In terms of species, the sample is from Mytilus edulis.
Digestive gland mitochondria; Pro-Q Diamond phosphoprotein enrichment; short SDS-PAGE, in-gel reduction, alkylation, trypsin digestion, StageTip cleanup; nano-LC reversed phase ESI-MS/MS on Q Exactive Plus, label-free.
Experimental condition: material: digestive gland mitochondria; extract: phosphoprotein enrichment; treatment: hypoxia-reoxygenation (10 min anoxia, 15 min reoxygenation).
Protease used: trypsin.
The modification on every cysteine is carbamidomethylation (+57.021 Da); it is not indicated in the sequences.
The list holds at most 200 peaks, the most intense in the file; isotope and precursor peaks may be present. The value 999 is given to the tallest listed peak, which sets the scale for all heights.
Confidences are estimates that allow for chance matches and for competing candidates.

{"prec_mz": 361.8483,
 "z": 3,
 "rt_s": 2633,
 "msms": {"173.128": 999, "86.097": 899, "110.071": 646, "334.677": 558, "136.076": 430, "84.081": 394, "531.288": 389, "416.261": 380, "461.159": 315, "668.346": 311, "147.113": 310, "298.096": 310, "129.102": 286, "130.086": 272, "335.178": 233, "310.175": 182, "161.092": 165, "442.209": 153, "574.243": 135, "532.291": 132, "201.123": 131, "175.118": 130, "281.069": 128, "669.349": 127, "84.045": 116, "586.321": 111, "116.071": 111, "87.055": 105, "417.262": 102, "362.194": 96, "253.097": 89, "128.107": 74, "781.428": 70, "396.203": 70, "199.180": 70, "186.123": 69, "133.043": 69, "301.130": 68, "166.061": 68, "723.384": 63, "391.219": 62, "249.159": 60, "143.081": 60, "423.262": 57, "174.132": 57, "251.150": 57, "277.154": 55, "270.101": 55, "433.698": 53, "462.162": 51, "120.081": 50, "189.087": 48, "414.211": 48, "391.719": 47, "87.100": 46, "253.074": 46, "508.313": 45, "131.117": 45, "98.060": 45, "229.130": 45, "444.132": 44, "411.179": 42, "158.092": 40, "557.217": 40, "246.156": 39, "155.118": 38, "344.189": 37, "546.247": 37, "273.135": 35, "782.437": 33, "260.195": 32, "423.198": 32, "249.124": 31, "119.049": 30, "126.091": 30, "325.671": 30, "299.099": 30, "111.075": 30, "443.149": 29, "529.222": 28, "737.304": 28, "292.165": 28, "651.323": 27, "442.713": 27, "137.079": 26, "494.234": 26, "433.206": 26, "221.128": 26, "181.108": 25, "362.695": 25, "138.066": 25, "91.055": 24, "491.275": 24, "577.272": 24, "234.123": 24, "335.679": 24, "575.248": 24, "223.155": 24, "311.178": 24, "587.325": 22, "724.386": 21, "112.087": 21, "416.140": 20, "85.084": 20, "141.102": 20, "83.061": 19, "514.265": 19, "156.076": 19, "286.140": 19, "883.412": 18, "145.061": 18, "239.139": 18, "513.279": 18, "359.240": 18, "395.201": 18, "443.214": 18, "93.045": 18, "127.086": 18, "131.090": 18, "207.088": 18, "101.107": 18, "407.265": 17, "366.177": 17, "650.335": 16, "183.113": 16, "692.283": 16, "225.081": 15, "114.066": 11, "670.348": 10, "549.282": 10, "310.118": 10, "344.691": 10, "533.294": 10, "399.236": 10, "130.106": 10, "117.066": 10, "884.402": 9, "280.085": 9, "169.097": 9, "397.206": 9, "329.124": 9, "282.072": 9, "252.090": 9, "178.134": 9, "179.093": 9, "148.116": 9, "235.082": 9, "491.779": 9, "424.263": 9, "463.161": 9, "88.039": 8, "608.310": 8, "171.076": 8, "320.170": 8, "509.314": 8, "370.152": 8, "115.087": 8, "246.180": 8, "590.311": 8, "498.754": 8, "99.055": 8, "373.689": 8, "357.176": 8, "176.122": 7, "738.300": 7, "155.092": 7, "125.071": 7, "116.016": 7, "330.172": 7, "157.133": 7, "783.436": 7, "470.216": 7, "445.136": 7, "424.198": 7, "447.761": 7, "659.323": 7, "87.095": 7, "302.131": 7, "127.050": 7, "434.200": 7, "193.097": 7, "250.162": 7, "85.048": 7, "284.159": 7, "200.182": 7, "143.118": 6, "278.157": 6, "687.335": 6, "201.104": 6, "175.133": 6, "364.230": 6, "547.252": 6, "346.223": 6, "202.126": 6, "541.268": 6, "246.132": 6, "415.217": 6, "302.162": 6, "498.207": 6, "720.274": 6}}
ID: SLCHYLYK
Reliability: 99%
Modifications: only the fixed ones
Formula: C50H74N12O13S
Precursor error: +1.1 ppm
Bonds covered: 7 of 7
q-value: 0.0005
Measured neutral mass: 1082.523 Da
Matched peaks:
- y1, 147.113
- y2, 310.175
- y3, 423.262
- y4, 586.321
- y5, 723.384
- y6, 883.412
- y6^2, 442.209
- y7^2, 498.754
- b2, 201.123
- b4, 498.207
- y1-H2O, 129.102
- y1-NH3, 130.086
- y2-H2O, 292.165
- y6-NH3^2, 433.698
- b2-H2O, 183.113
- a2, 173.128
- a4, 470.216
- int. YL-CO, 249.159
- int. CH-CO, 270.101
- int. HY-CO, 273.135
- int. YL, 277.154
- int. CH, 298.096
- int. HY, 301.130
- int. LCH, 411.179
- int. HYL, 414.211
- int. CHY, 461.159
- int. LCHY, 574.243
- int. HYLY, 577.272
- imm. K-NH3, 84.081
- imm. L/I, 86.097
- imm. K, 101.107
- imm. H, 110.071
- imm. C(cam), 133.043
- imm. Y, 136.076
- imm. K-NH3 iso1, 85.084
- imm. L/I iso1, 87.100
- imm. H iso1, 111.075
- y1-H2O iso1, 130.106
- y1-NH3 iso1, 131.090
- imm. Y iso1, 137.079
- y1 iso1, 148.116
- a2 iso1, 174.132
- a2 iso2, 175.133
- b2 iso1, 202.126
- int. YL-CO iso1, 250.162
- int. YL iso1, 278.157
- int. CH iso1, 299.099
- int. HY iso1, 302.131
- y2 iso1, 311.178
- int. HYL iso1, 415.217
- y3 iso1, 424.263
- y6-NH3^2 iso1, 434.200
- y6^2 iso1, 442.713
- y6^2 iso2, 443.214
- int. CHY iso1, 462.162
- int. CHY iso2, 463.161
- int. LCHY iso1, 575.248
- y4 iso1, 587.325
- y5 iso1, 724.386